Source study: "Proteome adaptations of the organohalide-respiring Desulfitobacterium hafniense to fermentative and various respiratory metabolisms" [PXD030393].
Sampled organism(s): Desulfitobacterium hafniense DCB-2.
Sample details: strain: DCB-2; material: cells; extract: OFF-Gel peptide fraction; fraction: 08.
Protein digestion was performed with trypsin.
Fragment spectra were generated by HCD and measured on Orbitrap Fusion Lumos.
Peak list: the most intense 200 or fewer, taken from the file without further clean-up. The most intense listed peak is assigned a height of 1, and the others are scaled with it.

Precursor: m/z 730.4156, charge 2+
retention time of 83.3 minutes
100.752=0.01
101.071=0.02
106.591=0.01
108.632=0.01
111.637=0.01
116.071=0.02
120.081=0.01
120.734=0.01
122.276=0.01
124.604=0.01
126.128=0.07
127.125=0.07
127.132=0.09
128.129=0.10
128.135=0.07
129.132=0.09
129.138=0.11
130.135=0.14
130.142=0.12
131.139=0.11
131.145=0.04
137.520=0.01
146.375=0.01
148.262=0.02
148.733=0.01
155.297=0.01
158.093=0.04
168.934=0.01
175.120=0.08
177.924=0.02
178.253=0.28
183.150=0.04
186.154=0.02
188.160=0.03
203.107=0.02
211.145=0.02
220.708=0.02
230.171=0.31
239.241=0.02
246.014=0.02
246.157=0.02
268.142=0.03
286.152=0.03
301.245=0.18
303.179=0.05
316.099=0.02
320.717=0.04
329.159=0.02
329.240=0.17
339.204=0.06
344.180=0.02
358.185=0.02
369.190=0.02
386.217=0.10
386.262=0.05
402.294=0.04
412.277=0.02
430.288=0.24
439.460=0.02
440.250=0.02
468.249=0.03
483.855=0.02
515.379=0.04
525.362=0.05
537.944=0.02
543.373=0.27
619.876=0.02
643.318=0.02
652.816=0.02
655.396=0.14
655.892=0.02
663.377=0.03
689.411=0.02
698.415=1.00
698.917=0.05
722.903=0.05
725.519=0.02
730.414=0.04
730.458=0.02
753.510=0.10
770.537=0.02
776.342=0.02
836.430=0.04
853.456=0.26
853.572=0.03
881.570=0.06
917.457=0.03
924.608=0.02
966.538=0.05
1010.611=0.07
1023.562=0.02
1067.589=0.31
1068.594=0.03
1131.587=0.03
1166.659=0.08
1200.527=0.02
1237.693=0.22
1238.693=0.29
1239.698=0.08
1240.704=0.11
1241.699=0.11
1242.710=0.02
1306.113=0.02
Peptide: [+229.1629]-VTLPLQEM[+15.9949]GAR
Estimated probability: 0.99
Mods: a TMT 6/10/11-plex tag on the N-terminus and oxidation on M8 | Chemical formula: C60[13C]4H111N16[15N]O19S | Calculated mass: 1458.8067 Da | Backbone bonds with an ion: 9 of 10 | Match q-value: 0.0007 | Order not shown by the fragments: P4-L5
Fragment ions: 101.071 [imm(Q)] | 126.128 [tag reporter] | 127.125 [tag reporter] | 127.132 [tag reporter] | 128.129 [tag reporter] | 128.135 [tag reporter] | 129.132 [tag reporter] | 129.138 [tag reporter] | 130.135 [tag reporter] | 130.142 [tag reporter] | 131.139 [tag reporter] | 131.145 [tag reporter] | 158.093 [y(1)-NH3] | 175.120 [y(1)] | 230.171 [whole tag] | 246.157 [y(2)] | 286.152 [y(3)-NH3] | 301.245 [a(1)] | 303.179 [y(3)] | 329.240 [b(1)] | 339.204 [int. PLQ] | 386.217 [y(4)-CH4SO] | 402.294 [a(2)] | 412.277 [b(2)-H2O] | 430.288 [b(2)] | 468.249 [int. PLQE] | 515.379 [a(3)] | 525.362 [b(3)-H2O] | 543.373 [b(3)] | 643.318 [y(6)-CH4SO] | 698.415 [precursor-CH4SO 2+] | 698.917 [precursor-CH4SO 2+ isotope] | 725.519 [a(5)] | 730.414 [precursor 2+] | 753.510 [b(5)] | 853.456 [y(8)-CH4SO] | 853.572 [a(6)] | 881.570 [b(6)] | 917.457 [y(8)] | 966.538 [y(9)-CH4SO] | 1010.611 [b(7)] | 1067.589 [y(10)-CH4SO] | 1068.594 [y(10)-CH4SO isotope] | 1131.587 [y(10)]